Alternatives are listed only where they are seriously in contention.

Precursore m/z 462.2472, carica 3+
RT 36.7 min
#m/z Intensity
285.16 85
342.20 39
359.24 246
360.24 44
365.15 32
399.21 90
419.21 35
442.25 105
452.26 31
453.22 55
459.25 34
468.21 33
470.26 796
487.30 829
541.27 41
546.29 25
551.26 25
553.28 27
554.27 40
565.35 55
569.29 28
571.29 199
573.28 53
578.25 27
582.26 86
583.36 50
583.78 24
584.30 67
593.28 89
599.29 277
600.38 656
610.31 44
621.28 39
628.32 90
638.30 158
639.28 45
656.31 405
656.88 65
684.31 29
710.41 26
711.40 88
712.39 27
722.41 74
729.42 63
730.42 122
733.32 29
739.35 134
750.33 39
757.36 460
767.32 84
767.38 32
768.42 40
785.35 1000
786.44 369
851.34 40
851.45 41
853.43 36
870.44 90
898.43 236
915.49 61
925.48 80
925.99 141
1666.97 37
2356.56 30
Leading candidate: QRGGAEGELQALR (confident)
Theoretical neutral mass: 1383.7219 Da; Precursor error: -1.5 ppm; Backbone bonds with an ion: 7 of 12; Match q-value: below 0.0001; Source protein: Plectin (PLEC, Q15149); Organism: Homo sapiens; Order not shown by the fragments: Q1-G4, A11-R13
Explained peaks: [(359.24, "y(3)"), (399.21, "b(4)"), (453.22, "b(5)-NH3"), (487.30, "y(4)"), (571.29, "a(6)"), (582.26, "b(6)-NH3"), (583.36, "y(5)-NH3"), (599.29, "b(6)"), (600.38, "y(5)"), (628.32, "a(7)"), (638.30, "b(7)-H2O"), (639.28, "b(7)-NH3"), (656.31, "b(7)"), (711.40, "y(6)-H2O"), (712.39, "y(6)-NH3"), (729.42, "y(6)"), (757.36, "a(8)"), (785.35, "b(8)"), (786.44, "y(7)"), (870.44, "a(9)"), (898.43, "b(9)"), (915.49, "y(8)")]

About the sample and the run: Derived from Homo sapiens. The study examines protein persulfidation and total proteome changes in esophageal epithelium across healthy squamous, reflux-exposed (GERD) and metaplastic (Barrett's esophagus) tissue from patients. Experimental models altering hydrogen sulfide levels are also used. Recorded for this sample: material: esophageal biopsy. Proteolytic enzyme: trypsin. Instrument for these spectra: timsTOF Pro 2.